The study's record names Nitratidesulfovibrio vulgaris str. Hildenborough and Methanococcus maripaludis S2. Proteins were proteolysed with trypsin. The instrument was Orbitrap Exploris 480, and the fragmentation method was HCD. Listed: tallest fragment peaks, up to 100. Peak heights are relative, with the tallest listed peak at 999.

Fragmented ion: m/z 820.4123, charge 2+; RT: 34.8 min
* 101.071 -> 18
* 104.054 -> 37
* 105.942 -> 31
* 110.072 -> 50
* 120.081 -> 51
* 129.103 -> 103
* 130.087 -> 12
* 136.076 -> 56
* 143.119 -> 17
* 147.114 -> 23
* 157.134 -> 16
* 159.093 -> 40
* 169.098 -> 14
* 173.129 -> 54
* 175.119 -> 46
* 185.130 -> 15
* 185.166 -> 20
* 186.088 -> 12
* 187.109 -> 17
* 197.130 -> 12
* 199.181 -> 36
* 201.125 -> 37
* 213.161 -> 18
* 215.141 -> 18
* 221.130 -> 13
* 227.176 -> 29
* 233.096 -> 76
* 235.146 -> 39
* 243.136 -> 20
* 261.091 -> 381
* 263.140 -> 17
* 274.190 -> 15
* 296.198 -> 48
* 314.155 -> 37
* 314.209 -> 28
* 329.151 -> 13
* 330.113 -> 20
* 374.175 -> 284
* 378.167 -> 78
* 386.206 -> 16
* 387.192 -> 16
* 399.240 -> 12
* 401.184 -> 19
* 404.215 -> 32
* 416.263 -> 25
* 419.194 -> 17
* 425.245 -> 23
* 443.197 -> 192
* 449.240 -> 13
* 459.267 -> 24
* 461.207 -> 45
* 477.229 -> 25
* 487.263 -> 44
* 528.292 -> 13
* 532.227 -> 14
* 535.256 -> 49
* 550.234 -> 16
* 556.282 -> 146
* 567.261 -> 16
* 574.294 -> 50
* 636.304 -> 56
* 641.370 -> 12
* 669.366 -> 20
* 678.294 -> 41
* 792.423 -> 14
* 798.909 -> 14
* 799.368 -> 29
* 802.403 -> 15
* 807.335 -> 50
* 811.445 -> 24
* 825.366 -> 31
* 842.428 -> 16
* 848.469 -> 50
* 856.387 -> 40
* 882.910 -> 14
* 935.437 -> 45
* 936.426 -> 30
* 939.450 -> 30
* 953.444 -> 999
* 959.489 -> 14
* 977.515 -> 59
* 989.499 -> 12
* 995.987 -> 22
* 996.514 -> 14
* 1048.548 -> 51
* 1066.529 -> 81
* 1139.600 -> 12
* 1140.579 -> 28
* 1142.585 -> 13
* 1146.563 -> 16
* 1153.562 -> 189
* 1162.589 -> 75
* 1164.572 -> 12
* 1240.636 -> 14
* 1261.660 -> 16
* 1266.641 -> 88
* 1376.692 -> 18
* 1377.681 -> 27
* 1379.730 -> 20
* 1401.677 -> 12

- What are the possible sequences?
  MEIISIPGYTMQEK (confidence 99%)

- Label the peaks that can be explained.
  953.444 is y8, 261.091 is b2, 374.175 is b3, 1153.562 is y10, 556.282 is b5-H2O, 129.103 is y1-H2O, 1266.641 is y11, 1066.529 is y9, 233.096 is a2, 636.304 is y5, 136.076 is immonium Y, 173.129 is internal-IS-CO, 574.294 is b5, 535.256 is y4, 296.198 is internal-IIS-H2O, 935.437 is y8-H2O, 487.263 is b4, 678.294 is internal-PGYTMQ, 856.387 is y7, 104.054 is immonium M, 201.125 is internal-IS, 199.181 is internal-II-CO, 404.215 is y3, 936.426 is y8-NH3, 227.176 is internal-II, 799.368 is y6, 314.209 is internal-IIS, 477.229 is y8++, 459.267 is a4, 147.114 is y1, 243.136 is internal-EI, 1379.730 is y12, 669.366 is b6-H2O, 215.141 is internal-EI-CO, 101.071 is immonium Q, 419.194 is internal-PGYT, 386.206 is y3-H2O, 387.192 is y3-NH3, 550.234 is internal-PGYTM, 130.087 is y1-NH3
Likely co-fragmented peptide: VYDVNAEGEFVLQR, charge 2, m/z 819.91; its peaks: 175.119 is y1, 263.140 is b2, 378.167 is b3, 416.263 is y3, 848.469 is y7, 977.515 is y8, 1048.548 is y9, 1162.589 is y10, 1261.660 is y11, 1376.692 is y12